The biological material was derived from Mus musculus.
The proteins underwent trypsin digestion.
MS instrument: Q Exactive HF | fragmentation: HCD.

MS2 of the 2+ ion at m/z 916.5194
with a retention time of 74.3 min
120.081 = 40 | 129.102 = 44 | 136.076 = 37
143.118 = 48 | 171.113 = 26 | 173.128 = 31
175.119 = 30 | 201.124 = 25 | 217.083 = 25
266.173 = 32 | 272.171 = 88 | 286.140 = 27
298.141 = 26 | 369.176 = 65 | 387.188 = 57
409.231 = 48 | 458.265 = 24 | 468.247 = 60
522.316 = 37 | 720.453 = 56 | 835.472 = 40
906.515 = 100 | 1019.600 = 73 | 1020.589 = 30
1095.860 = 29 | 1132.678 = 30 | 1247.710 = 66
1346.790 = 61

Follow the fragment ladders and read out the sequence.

With a charge of 2+, the precursor at m/z 916.5194 amounts to 1831.024 Da as a neutral molecule.

y series from the C-terminal end, starting value H2O + H+ (19.018):
y1 175.119: +156.101 = R
y2 272.171: +97.052 = P
y3 409.231: +137.060 = H
y4 522.316: +113.085 = L/I
y6 720.453: +198.137 = a mass that would fit V + V
y7 835.472: +115.019 = D
y8 906.515: +71.043 = A
y9 1019.600: +113.085 = L/I
y10 1132.678: +113.078 = L/I
y11 1247.710: +115.032 = D
y12 1346.790: +99.080 = V
Interval from the last y ion to the full peptide (MH+): 485.24 = a gap (residues unknown)

The b series is read from the N-terminus and starts from a proton (1.007):
b2 171.113: +170.106 = perhaps A + V, or G + L/I (order unknown)
b3 286.140: +115.027 = D
b4 387.188: +101.048 = T

Given the precursor mass, the b ion at 387.188 and the y ion at 1346.790 break bonds that are 99.06 apart: V

Reading, N- to C-terminus: <gap 170.106>DTVVDLLAD<gap 198.137>LHPR (unresolved stretches are given as masses). Each L may be isoleucine.

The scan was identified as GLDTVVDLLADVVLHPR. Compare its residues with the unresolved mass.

170.106 = GL (calculated 170.106)
198.137 = VV (calculated 198.137)
Whole peptide: calculated 1831.020 Da, measured 1831.024.

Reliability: confident
Identified fragments: 143.118 is a2; 171.113 is b2; 173.128 is TV-CO internal; 175.119 is y1; 201.124 is TV internal; 217.083 is DT internal; 272.171 is y2; 286.140 is b3; 369.176 is b4-H2O; 387.188 is b4; 409.231 is y3; 468.247 is b5-H2O; 522.316 is y4; 720.453 is y6; 835.472 is y7; 906.515 is y8; 1019.600 is y9; 1132.678 is y10; 1247.710 is y11; 1346.790 is y12